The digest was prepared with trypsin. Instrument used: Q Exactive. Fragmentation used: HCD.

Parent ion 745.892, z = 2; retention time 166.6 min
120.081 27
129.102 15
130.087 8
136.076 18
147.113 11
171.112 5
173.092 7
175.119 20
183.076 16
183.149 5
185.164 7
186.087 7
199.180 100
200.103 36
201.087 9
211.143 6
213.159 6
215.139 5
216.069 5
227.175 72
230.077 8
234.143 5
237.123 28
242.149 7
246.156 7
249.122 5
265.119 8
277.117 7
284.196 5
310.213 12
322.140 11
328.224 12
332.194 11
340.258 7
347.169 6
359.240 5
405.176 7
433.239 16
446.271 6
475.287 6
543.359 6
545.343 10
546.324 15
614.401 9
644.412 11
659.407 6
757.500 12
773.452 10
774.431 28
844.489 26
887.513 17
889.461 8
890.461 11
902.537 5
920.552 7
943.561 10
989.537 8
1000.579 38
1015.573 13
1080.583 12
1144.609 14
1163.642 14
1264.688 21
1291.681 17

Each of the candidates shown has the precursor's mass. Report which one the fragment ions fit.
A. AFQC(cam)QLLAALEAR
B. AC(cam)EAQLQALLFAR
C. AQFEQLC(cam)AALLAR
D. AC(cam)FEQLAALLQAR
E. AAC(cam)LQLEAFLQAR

Selected: C, AQFEQLC(cam)AALLAR. Ion types: b and y; matched: 4 for A, 2 for B, 12 for C, 2 for D and 2 for E.

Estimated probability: 0.99
Peak identities: b2 at 200.103, y7 at 774.431, imm F at 120.081, y1 at 175.119, y8 at 887.513, y11 at 1291.681, b2-NH3 at 183.076, y10 at 1144.609, y9 at 1015.573, y6 at 614.401, int(QFE) at 405.176, y2 at 246.156, b3 at 347.169, y5 at 543.359, y3 at 359.240
Further peaks fit a co-eluting peptide: LITYGVANLLTGQK (2+), giving y1 at 147.113, b2 at 227.175, b3 at 328.224, y3 at 332.194, y4 at 433.239, y5 at 546.324, y6 at 659.407, y7 at 773.452, y8 at 844.489, y9 at 943.561, y10 at 1000.579, y11 at 1163.642, y12 at 1264.688